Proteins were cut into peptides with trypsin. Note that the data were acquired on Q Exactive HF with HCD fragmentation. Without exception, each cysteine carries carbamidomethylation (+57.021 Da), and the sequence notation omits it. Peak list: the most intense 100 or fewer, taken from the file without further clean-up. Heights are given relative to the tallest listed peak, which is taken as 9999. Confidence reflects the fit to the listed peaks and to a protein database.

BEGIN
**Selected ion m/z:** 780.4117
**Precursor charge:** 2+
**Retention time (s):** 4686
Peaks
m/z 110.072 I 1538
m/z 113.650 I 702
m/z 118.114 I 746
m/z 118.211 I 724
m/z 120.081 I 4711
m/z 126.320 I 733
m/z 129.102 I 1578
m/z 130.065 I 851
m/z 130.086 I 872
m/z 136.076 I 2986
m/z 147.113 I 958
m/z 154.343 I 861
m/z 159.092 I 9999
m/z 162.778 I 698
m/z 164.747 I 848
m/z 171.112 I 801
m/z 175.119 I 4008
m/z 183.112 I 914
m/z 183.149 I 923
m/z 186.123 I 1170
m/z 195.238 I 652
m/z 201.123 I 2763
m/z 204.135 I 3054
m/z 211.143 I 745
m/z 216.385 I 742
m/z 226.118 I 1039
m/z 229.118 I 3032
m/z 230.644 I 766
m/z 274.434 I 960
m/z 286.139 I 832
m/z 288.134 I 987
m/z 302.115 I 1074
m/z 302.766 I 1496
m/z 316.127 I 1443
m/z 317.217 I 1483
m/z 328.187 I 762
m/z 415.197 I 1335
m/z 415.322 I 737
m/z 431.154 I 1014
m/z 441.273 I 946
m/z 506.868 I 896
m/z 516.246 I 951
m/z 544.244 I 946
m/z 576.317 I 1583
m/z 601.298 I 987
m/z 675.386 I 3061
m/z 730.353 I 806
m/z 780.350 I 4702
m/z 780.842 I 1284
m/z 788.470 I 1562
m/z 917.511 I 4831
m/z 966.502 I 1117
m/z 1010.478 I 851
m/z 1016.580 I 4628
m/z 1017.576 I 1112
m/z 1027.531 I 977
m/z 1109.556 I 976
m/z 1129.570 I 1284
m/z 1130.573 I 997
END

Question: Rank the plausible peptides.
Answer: IDWEVELVCVIGK
Confidence: near certain

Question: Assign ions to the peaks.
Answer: 129.102: y1-H2O, 130.086: y1-NH3, 147.113: y1, 159.092: imm. W, 171.112: internal IG, 186.123: y2-H2O, 201.123: a2, 204.135: y2, 229.118: b2, 288.134: internal WE-CO, 302.115: internal DW, 316.127: internal WE, 317.217: y3, 415.197: b3, 431.154: internal DWE, 441.273: internal VELV, 516.246: a4, 544.244: b4, 576.317: y5, 675.386: y6, 788.470: y7, 917.511: y8, 966.502: b8-H2O, 1016.580: y9, 1017.576: y9 13C

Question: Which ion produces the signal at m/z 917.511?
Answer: m/z 917.511 represents y8, namely the last 8 residues (ELVCVIGK), charge 1+.

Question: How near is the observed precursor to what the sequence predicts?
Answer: Taking 780.4105 as the calculated m/z, the error equals +1.5 ppm.

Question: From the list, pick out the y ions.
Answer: y1, y2, y3, y5, y6, y7, y8 and y9.